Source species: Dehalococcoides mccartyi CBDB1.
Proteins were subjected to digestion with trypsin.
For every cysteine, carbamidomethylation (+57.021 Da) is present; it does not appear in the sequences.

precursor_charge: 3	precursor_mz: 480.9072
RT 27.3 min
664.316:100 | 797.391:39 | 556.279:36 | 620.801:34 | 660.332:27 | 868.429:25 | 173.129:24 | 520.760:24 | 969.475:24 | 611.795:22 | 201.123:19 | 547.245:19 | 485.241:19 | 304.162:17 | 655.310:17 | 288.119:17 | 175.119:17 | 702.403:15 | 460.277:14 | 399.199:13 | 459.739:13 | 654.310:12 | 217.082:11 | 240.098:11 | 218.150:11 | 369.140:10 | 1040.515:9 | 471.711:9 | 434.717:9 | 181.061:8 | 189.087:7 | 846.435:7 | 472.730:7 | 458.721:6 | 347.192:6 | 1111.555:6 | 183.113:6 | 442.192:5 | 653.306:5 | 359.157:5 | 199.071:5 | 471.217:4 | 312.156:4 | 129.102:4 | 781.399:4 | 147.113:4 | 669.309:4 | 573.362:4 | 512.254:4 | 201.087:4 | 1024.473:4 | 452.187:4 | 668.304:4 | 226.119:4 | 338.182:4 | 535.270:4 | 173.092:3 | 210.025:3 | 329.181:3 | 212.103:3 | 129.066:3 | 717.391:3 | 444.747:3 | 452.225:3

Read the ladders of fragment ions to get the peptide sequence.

With a charge of 3+, the precursor at m/z 480.9072 amounts to 1439.700 Da as a neutral molecule.

We read the y series from the C-terminus, starting from water plus a proton (19.018):
y1 175.119: +156.101 = R
y2 304.162: +129.043 = E
y4 547.245: +243.083 = a gap (could be D + Q, or E + N, or G + W, in either order)
y5 660.332: +113.087 = L/I
y6 797.391: +137.059 = H
y7 868.429: +71.038 = A
y8 969.475: +101.046 = T
y9 1040.515: +71.040 = A
y10 1111.555: +71.040 = A
Remainder from the last y ion to MH+: 329.15 = an open gap

Putting the steps together: {329.15}AATAHL{243.083}ER. This is not a full sequence. L stands for leucine or isoleucine, which have the same mass.

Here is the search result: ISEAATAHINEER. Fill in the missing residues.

- ISE: calculated 329.159, observed 329.15
- NE: calculated 243.086, observed 243.083
Peptide mass: 1439.700 Da (calculated).

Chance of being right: 99%
Fragment matches: 173.092 = internal AT | 173.129 = a2 | 175.119 = y1 | 183.113 = b2-H2O | 189.087 = internal SE-CO | 199.071 = internal SE-H2O | 201.087 = internal EA | 201.123 = b2 | 217.082 = internal SE | 288.119 = internal SEA | 304.162 = y2 | 312.156 = b3-H2O | 359.157 = internal SEAA | 399.199 = y6++ | 434.717 = y7++ | 485.241 = y8++ | 520.760 = y9++ | 547.245 = y4 | 556.279 = y10++ | 611.795 = y11-H2O++ | 620.801 = y11++ | 655.310 = y12-H2O++ | 660.332 = y5 | 664.316 = y12++ | 797.391 = y6 | 868.429 = y7 | 969.475 = y8 | 1040.515 = y9 | 1111.555 = y10